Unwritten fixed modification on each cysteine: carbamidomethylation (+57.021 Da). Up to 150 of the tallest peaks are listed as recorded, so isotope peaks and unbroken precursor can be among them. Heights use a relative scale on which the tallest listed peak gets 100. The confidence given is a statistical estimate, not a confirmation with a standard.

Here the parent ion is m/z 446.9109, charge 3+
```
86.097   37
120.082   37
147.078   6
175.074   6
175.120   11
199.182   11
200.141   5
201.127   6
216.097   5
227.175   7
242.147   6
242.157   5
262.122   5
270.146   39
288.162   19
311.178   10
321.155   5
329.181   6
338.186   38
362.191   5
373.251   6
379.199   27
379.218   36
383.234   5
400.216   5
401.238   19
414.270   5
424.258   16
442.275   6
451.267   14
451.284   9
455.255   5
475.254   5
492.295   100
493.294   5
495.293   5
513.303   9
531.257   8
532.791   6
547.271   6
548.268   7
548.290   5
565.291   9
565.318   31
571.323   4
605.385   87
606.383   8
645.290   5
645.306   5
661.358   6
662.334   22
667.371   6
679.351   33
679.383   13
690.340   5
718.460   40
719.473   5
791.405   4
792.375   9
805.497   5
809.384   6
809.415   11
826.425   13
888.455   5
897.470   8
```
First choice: LGASLAFNNIYR [confident, 99%]
Modifications: none
Intensity explained: 36%
Protein: DNA-dependent protein kinase catalytic subunit (PRKDC, P78527)
Peak identities:
338.186: y2+
120.082: imm(F)
86.097: imm(L/I)
679.351: y5+
565.318: y4+
662.334: y5-NH3+
424.258: b5-H2O+
451.267: y3+
826.425: y6+
175.120: y1+
311.178: b4-H2O+
513.303: b6+
897.470: y7+
809.384: y6-NH3+
442.275: b5+
242.147: b3+
329.181: b4+
548.290: y4-NH3+
321.155: y2-NH3+
216.097: internal-GAS
414.270: a5+
888.455: b9+
495.293: b6-H2O+

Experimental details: The biological material was derived from Homo sapiens. Conditions of this sample: material: induced pluripotent stem cells; strain: 32R1-P32. Cleavage enzyme: trypsin. The instrument was TripleTOF 5600.